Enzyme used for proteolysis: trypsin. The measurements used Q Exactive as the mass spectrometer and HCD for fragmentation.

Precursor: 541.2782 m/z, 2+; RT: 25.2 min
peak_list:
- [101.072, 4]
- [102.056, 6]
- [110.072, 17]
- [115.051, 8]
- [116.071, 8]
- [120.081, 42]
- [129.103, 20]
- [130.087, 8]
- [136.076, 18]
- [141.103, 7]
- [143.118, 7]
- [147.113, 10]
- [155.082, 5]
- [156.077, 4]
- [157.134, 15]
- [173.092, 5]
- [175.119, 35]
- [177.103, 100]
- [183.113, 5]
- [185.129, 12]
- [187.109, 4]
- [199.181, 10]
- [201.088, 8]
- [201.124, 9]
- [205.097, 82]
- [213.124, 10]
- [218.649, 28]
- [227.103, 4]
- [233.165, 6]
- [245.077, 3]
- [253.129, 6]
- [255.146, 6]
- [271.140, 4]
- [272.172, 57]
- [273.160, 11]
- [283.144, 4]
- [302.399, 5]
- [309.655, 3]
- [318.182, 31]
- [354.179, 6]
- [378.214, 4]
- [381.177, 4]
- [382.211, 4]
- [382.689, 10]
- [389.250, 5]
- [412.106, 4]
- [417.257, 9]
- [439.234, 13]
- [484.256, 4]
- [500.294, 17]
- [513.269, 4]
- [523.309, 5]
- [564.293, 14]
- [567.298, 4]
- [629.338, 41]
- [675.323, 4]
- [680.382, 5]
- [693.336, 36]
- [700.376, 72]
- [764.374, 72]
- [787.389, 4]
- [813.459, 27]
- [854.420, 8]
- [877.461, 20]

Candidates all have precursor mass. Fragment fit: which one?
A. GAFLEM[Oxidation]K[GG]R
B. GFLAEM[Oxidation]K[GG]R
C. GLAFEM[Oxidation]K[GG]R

Choice B (GFLAEM[Oxidation]K[GG]R). How many b and y ions does each candidate match? 4 for A, 10 for B and 4 for C.

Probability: 99%
Ion assignments:
a2	177.103
b2	205.097
y5	764.374
y5-CH4SO	700.376
imm(F)	120.081
y4-CH4SO	629.338
y4	693.336
y1	175.119
b3	318.182
y6-CH4SO	813.459
y6	877.461
y3-CH4SO	500.294
internal-LA-CO	157.134
y3	564.293
y6++	439.234
internal-LA	185.129
y5++	382.689
y2	417.257
internal-AE	201.088
imm(E)	102.056
internal-AE-CO	173.092
y4-H2O	675.323